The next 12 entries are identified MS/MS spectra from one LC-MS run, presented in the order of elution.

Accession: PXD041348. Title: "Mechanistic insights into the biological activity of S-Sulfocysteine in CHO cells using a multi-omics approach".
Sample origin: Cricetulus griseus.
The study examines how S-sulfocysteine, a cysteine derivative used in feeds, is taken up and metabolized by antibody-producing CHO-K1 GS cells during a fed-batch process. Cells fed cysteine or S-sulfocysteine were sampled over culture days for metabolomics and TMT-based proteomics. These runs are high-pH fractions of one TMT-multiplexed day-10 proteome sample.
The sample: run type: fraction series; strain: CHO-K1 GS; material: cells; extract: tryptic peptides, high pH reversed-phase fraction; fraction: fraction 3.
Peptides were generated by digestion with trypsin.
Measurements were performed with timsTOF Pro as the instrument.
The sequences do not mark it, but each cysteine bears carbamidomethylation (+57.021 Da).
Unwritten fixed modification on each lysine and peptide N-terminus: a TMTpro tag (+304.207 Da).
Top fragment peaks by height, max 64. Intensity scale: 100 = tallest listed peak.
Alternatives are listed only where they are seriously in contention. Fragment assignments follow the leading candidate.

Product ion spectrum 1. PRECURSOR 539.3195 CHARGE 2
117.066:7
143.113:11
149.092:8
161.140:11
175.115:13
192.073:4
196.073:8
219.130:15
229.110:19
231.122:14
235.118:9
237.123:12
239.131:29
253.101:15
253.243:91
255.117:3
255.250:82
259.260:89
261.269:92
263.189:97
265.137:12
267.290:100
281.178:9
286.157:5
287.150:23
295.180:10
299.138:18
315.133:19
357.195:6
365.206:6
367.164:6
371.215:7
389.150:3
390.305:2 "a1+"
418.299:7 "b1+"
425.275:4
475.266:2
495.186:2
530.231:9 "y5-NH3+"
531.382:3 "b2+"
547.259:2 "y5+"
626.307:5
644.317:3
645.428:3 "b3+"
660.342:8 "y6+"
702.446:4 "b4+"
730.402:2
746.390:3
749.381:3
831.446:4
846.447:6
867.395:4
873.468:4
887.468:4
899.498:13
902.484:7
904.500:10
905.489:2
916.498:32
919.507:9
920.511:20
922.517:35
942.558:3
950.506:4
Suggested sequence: ILNGSNR
Reliability: 90%
Close rivals: none in contention

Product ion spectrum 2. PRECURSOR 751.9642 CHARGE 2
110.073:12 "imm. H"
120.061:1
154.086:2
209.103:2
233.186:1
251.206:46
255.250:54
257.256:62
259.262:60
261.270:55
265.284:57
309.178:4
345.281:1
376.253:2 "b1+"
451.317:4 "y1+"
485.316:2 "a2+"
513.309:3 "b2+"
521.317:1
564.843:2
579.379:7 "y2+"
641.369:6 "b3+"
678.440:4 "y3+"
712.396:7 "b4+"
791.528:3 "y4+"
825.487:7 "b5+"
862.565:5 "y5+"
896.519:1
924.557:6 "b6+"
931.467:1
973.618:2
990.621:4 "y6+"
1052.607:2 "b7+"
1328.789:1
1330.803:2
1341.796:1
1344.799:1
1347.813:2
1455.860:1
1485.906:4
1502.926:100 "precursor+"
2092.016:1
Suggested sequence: AHQALVQK
Reliability: 90%
Close rivals: none in contention

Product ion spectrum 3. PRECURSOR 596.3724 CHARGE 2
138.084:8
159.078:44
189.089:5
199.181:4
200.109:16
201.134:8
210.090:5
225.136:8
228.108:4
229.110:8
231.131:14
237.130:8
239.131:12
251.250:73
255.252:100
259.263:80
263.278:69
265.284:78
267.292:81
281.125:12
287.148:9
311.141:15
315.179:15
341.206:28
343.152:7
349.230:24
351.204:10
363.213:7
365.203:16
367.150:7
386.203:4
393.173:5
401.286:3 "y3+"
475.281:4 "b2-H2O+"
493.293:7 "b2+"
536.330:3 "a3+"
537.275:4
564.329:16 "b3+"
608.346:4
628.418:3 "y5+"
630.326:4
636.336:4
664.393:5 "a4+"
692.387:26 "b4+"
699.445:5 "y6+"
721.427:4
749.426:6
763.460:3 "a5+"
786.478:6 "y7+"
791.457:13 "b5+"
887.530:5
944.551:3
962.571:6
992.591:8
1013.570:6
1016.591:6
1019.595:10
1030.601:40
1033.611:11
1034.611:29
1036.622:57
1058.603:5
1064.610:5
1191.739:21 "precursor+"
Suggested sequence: TSAQVLIR
Reliability: 90%
Close rivals: none in contention

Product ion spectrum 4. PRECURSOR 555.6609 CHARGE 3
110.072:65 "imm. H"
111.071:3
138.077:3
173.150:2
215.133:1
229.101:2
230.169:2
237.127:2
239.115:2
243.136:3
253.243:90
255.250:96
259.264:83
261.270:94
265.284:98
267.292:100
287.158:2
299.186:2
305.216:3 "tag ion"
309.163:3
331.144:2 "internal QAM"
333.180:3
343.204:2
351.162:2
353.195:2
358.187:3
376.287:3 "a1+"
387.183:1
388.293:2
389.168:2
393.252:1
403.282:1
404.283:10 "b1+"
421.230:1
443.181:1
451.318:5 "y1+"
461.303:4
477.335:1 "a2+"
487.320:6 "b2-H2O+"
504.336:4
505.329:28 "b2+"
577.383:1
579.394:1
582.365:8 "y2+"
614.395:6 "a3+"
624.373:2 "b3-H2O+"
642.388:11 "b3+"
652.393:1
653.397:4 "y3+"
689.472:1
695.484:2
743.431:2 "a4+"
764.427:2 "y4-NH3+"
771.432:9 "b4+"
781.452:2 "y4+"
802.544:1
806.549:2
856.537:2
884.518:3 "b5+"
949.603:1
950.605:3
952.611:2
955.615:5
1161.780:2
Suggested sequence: VTHELQAMK
Reliability: 99%
Close rivals: none in contention

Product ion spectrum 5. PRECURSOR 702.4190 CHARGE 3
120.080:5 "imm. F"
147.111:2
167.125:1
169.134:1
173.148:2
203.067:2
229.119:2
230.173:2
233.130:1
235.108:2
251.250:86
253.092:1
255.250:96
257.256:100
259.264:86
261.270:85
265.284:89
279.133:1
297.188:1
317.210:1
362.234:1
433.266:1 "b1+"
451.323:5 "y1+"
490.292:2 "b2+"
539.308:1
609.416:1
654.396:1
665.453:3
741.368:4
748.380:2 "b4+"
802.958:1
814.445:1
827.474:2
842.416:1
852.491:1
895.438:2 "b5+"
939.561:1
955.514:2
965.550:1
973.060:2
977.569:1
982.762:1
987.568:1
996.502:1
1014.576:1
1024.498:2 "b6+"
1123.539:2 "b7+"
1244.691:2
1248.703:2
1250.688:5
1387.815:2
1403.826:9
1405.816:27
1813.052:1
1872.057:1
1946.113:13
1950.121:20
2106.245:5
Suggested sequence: QGEEFEVVKK
Reliability: 90%
Close rivals: none in contention
Apparently also in the isolation window: SFSDTLK, 2+, precursor 703.41. Ions: b2+ 539.31; y3+ 665.45; b4+ 741.37; b5+ 842.42; y6+ 1014.58

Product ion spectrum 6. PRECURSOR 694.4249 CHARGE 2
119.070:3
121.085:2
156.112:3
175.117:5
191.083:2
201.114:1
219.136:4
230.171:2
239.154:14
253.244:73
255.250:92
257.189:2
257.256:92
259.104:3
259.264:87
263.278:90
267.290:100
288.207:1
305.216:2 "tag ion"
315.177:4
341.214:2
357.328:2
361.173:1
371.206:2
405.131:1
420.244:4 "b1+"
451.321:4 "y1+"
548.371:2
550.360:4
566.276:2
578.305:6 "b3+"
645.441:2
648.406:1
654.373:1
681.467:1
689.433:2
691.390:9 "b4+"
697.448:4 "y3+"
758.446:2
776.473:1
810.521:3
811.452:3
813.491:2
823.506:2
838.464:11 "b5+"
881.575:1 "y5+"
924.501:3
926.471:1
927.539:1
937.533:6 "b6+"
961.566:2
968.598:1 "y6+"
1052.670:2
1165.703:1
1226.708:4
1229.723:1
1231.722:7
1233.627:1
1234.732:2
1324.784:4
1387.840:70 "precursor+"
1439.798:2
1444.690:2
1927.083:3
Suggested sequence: DSALFVK
Reliability: 90%
Close rivals: none in contention

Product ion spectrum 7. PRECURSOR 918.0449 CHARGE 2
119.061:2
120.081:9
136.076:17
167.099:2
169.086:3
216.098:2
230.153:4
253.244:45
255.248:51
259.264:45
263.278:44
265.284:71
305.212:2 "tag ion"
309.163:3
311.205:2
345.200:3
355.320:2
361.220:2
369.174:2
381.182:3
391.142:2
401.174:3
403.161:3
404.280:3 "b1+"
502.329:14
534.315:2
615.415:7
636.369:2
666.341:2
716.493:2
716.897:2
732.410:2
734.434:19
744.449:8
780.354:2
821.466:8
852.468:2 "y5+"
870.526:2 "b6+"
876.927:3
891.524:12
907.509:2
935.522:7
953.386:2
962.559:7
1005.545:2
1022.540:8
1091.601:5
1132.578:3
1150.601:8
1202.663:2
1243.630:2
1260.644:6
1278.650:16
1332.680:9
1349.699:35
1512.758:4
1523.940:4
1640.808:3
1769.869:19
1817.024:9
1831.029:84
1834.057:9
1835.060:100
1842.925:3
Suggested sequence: VPAANILGQESK
Reliability: 90%
Close rivals: none in contention

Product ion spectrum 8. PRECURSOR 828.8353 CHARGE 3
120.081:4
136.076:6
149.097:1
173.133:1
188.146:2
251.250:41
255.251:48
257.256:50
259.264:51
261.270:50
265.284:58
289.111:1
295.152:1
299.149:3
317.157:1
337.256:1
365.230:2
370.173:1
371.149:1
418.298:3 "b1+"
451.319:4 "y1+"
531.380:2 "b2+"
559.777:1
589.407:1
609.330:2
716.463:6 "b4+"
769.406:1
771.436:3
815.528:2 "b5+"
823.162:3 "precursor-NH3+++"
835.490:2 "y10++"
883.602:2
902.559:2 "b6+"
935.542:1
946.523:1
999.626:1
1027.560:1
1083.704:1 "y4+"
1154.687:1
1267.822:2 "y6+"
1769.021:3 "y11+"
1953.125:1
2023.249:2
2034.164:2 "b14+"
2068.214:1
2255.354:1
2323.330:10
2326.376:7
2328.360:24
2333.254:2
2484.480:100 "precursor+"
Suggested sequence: LLGQVSAEDLAAEKK
Reliability: 90%
Close rivals: none in contention

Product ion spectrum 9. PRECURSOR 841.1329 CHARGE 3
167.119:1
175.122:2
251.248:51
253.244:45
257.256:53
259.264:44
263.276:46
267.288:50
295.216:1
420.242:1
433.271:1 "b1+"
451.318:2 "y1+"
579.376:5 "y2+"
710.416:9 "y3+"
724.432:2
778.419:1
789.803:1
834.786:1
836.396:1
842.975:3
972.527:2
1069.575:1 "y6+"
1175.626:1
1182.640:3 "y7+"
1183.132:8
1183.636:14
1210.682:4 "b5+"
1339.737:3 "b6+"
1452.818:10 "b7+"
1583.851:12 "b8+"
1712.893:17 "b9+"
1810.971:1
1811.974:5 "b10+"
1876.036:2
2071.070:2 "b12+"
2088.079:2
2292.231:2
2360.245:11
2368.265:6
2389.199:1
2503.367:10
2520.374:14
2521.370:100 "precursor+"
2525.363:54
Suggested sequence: QKTEDELMEVMQK
Reliability: 90%
Close rivals: none in contention

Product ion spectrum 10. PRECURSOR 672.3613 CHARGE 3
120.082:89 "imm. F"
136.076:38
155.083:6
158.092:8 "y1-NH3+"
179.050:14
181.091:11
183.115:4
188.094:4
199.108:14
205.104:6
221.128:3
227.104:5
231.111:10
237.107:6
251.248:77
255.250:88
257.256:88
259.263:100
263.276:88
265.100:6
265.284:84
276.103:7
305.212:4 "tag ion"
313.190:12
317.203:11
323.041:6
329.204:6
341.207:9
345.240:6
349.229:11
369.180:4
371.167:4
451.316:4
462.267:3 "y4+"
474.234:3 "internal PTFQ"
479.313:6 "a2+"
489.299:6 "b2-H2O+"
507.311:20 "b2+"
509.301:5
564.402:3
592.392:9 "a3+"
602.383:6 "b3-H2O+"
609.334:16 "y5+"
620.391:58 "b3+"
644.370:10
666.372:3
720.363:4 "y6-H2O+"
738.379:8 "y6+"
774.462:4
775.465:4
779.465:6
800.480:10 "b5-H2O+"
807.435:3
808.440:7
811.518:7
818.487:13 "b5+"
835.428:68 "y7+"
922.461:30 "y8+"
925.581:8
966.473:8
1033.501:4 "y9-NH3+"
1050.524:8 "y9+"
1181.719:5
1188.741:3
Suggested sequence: TTLPTFQSPEFSVTR
Reliability: 99%
Close rivals: none in contention

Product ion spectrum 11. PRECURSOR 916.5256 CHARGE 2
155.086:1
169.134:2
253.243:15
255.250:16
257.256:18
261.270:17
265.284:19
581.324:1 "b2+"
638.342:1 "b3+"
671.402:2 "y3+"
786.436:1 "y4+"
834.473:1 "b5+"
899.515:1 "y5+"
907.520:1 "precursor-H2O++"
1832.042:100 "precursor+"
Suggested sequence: EFGPVVIDYGK
Reliability: 90%
Close rivals: none in contention

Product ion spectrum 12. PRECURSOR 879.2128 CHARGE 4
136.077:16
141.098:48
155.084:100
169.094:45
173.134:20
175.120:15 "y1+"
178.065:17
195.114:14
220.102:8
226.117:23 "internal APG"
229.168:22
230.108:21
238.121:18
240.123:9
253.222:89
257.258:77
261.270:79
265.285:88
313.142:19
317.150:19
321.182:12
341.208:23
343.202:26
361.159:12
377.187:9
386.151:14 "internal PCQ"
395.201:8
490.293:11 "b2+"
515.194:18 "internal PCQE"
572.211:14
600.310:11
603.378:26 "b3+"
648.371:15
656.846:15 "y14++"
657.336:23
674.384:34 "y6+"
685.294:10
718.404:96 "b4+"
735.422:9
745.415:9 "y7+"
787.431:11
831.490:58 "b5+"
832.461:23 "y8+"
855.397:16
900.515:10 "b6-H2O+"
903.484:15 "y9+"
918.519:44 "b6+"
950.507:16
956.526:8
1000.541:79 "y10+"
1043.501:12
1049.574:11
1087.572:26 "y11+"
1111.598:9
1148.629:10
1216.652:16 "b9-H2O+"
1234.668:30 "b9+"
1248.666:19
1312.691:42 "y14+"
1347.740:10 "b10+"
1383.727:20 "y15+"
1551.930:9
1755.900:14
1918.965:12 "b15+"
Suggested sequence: QGLDISTQSLGPCQEIVAPGASPASASLTTPR
Reliability: 99%
Close rivals: none in contention